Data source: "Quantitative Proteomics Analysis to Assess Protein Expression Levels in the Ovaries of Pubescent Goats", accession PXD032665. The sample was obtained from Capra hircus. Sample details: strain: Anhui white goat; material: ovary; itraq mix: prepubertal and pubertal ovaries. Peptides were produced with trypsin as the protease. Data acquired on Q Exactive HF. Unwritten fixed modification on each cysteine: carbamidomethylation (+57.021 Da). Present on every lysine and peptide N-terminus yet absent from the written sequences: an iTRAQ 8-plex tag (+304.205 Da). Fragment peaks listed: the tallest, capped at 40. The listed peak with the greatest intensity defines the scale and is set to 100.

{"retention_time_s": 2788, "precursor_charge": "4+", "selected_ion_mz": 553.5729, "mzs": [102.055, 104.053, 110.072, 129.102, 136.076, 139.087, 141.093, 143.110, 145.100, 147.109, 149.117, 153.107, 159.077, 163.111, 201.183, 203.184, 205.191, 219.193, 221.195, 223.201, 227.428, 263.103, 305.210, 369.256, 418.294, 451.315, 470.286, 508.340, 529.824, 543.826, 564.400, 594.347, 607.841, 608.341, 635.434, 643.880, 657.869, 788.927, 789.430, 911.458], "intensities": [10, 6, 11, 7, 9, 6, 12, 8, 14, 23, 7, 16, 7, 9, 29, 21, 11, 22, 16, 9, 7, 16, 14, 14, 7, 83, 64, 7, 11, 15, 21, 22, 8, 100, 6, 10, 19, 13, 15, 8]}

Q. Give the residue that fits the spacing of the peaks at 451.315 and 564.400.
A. Between the peaks lies a gap of 113.085, matching leucine or isoleucine (L/I), for which the residue mass is 113.084.

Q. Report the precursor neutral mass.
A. Using (m/z − 1.00728) × 4, the mass is 2210.262 Da.

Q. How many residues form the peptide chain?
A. Number of residues: 11.

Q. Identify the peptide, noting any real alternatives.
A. KSDFEVFDALK (near certain)

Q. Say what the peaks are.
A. imm E at 102.055 | tag ion at 305.210 | b1(2+) at 369.256 | y1 at 451.315 | b3(2+) at 470.286 | b4(2+) at 543.826 | y2 at 564.400 | b5(2+) at 608.341 | y3 at 635.434 | b6(2+) at 657.869 | b8(2+) at 788.927 | b8(2+) M+1 at 789.430